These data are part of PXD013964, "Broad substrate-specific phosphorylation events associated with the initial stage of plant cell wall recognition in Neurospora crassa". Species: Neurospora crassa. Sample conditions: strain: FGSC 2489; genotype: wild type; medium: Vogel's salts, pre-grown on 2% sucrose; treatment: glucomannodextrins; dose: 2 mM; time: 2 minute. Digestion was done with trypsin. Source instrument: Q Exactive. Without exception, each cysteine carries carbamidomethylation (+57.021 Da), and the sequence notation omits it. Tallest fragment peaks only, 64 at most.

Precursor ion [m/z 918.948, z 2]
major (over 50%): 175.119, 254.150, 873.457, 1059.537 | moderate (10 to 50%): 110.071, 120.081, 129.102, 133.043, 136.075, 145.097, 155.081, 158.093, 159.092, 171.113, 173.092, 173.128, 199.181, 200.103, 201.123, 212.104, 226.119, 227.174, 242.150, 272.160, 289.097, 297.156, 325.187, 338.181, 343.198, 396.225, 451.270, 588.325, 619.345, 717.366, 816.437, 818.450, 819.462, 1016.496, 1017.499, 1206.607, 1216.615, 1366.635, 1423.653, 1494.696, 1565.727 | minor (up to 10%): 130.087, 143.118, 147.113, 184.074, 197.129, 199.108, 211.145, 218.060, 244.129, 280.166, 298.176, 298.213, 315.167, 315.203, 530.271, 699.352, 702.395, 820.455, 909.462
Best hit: ATVAAGCFWGVEHLYR 99%
Modified residues: only the fixed ones
Matched intensity: 76%
Backbone bonds with an ion: 14 of 15
Source protein: peptide-methionine (S)-S-oxide reductase (NCU10029, Q7S0E9)
Position in protein: 38-53
Protein's organism: Neurospora crassa
Measured neutral mass: 1835.881 Da
Order not shown by the fragments: A1-T2
Ions assigned: imm(H) = 110.071; imm(F) = 120.081; imm(C(cam)) = 133.043; imm(Y) = 136.075; internal VA-28 = 143.118; a2 = 145.097; b2-18 = 155.081; y1-17 = 158.093; imm(W) = 159.092; internal VA = 171.113; b2 = 173.092; internal TV-28 = 173.128; y1 = 175.119; internal AAG = 200.103; internal TV = 201.123; internal GC = 218.060; internal VAA = 242.150; b3-18 = 254.150; b3 = 272.160; internal AGC = 289.097; a4 = 315.203; b4-18 = 325.187; y2 = 338.181; b4 = 343.198; b5-18 = 396.225; y3 = 451.270; y8^2 = 530.271; y4 = 588.325; y5-18 = 699.352; y5 = 717.366; y6 = 816.437; y7 = 873.457; y8 = 1059.537; y9 = 1206.607; y10 = 1366.635; y11 = 1423.653; y12 = 1494.696; y13 = 1565.727